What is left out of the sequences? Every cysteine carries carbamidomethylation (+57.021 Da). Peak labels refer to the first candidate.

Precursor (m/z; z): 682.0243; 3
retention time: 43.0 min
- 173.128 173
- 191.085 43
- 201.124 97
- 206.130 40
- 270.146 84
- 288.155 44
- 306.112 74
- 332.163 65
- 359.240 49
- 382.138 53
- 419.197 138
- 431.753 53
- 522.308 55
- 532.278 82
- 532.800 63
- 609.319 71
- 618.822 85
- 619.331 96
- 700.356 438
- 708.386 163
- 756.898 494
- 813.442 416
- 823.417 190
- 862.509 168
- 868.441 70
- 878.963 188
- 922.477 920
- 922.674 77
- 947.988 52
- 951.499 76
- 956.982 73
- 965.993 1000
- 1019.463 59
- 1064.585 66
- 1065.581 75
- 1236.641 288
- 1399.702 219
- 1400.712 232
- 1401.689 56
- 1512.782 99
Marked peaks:
* 173.128 = a2
* 201.124 = b2
* 270.146 = b3-18
* 288.155 = b3
* 306.112 = SSM internal
* 332.163 = SML internal
* 359.240 = y3
* 419.197 = b4
* 522.308 = y4
* 532.278 = b5
* 532.800 = y8^2+
* 618.822 = y10^2+
* 700.356 = y11^2+
* 708.386 = y5
* 756.898 = y12^2+
* 813.442 = y13^2+
* 823.417 = y6
* 878.963 = y14^2+
* 922.477 = y15^2+
* 951.499 = y7
* 956.982 = y16-18^2+
* 965.993 = y16^2+
* 1064.585 = y8
* 1065.581 = y8 M+1
* 1236.641 = y10
* 1399.702 = y11
* 1400.712 = y11 M+1
* 1512.782 = y12
What it could be:
1. ISSMLLYGDLKDWYLAR (near certain, 99%)
Error: +0.6 ppm; Intensity explained: 88%; Bonds covered: 13 of 16; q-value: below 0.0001; From protein: phosphoribosylaminoimidazolesuccinocarboxamide synthase (purC1, A0A0D8FWD6); Position in protein: 176-192

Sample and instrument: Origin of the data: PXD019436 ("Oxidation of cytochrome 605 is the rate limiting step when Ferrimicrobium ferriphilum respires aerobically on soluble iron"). Organism of origin: Ferrimicrobium acidiphilum DSM 19497. Experimental condition: strain: DSM 19497; material: cells. Proteins were cut into peptides with trypsin. Mass spectrometer: Orbitrap Fusion. Fragmentation method: HCD.